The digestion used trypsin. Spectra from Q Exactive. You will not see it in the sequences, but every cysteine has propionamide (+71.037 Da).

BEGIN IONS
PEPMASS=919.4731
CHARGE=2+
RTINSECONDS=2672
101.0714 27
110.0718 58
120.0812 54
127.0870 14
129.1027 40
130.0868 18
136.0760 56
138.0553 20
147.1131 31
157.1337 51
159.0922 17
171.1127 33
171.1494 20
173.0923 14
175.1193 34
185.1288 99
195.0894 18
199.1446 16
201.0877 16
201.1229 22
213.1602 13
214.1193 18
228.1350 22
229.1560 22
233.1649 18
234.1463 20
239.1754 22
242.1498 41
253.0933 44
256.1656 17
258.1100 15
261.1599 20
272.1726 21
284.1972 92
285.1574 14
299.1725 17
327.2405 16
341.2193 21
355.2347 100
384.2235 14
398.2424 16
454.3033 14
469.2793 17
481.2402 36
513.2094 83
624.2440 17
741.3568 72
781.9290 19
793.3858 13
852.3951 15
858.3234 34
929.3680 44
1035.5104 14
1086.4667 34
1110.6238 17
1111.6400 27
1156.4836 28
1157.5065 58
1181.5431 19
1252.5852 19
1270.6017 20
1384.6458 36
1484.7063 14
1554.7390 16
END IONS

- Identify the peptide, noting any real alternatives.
  ALVAVNLASEEPYHDPL (99%)

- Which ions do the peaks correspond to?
  229.1560	y2
481.2402	y4
741.3568	y6
1086.4667	y9
1157.5065	y10
1270.6017	y11
1384.6458	y12
1554.7390	y14
185.1288	b2
284.1972	b3
355.2347	b4
454.3033	b5
852.3951	y7-H2O
1252.5852	y11-H2O
157.1337	a2
327.2405	a4
171.1127	int. VA
213.1602	int. LV
214.1193	int. VN
228.1350	int. NL
253.0933	int. HD
285.1574	int. AVN
299.1725	int. NLA
384.2235	int. VAVN
398.2424	int. AVNL
513.2094	int. PYHD
110.0718	imm H
136.0760	imm Y

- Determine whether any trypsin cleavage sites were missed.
  Missed cleavages: none.